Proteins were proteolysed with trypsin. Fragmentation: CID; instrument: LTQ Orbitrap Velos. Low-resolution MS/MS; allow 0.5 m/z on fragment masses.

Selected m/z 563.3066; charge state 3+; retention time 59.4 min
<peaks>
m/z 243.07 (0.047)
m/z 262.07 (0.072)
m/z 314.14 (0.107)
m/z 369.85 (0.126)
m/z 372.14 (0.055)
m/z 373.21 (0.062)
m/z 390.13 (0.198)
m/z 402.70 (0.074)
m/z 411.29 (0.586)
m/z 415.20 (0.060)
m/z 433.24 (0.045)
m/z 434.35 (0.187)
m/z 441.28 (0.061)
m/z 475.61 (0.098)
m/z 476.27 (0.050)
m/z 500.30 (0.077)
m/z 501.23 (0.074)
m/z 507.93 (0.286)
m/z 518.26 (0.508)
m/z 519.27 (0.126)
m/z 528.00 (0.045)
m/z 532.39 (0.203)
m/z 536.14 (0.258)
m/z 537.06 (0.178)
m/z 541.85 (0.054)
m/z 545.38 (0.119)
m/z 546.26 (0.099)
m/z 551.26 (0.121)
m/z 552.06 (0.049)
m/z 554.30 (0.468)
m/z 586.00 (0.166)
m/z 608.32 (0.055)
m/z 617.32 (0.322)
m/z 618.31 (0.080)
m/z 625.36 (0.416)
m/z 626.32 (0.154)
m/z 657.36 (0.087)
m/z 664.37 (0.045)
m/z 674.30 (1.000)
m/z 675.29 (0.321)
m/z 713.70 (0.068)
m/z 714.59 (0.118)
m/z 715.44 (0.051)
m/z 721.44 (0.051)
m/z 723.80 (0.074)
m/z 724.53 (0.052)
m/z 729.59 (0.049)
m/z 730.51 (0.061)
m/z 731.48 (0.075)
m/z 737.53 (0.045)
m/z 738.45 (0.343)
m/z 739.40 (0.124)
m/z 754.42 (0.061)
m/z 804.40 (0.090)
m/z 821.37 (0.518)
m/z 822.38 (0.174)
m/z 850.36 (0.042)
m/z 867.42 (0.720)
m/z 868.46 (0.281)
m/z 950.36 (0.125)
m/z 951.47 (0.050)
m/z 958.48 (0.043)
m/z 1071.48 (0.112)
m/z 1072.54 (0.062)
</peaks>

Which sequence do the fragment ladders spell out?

Precursor m/z 563.3066, charge 3+, neutral mass 1686.898 Da.

Start at 19.018 (water plus a proton) and follow the y series from the C-terminus:
y2 262.07: +243.05 = tentatively D + K/Q, or E + N, or G + W, or R + S, order unknown
y3 390.13: +128.06 = K/Q
y4 518.26: +128.13 = K/Q
y5 617.32: +99.06 = V
y6 674.30: +56.98 = G
y7 821.37: +147.07 = F
y8 950.36: +128.99 = E
Whole peptide (MH+) minus the last y ion: 737.55 = a gap (residues unknown)

b series, N-terminal end first, starting from the mass of a proton (1.007):
b(n) 441.28: +440.27 = a gap (residues unknown)
b(n) 554.30: +113.02 = L/I
b(n) 625.36: +71.06 = A
b(n) 738.45: +113.09 = L/I
b(n) 867.42: +128.97 = E
b(n) 1071.48: +204.06 = tentatively C + T, or F + G, or G + M(+15.99), order unknown

Combined: (440.27 Da)LALEFGV(K/Q)(K/Q)(243.05 Da). These steps give only the mass of each gap. I and L are not distinguished.

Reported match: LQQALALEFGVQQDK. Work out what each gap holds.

440.27 = LQQA (calculated 440.238)
243.05 = DK (calculated 243.122)
Calculated mass 1686.894 Da; observed 1686.898 Da.

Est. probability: 99%
Peak annotations:
262.07  y2
390.13  y3
518.26  y4
617.32  y5
674.30  y6
821.37  y7
411.29  y7++
950.36  y8
475.61  y8++
532.39  y9++
723.80  y13++
441.28  b4
554.30  b5
625.36  b6
738.45  b7
369.85  b7++
867.42  b8
434.35  b8++
507.93  b9++
1071.48  b10
586.00  b11++
372.14  y3-H2O
373.21  y3-NH3
500.30  y4-H2O
657.36  y6-NH3
608.32  b6-NH3
536.14  b10++ or b5-H2O
519.27  y4 isotope
618.31  y5 isotope
626.32  b6 isotope
675.29  y6 isotope
739.40  b7 isotope
822.38  y7 isotope
868.46  b8 isotope
951.47  y8 isotope
1072.54  b10 isotope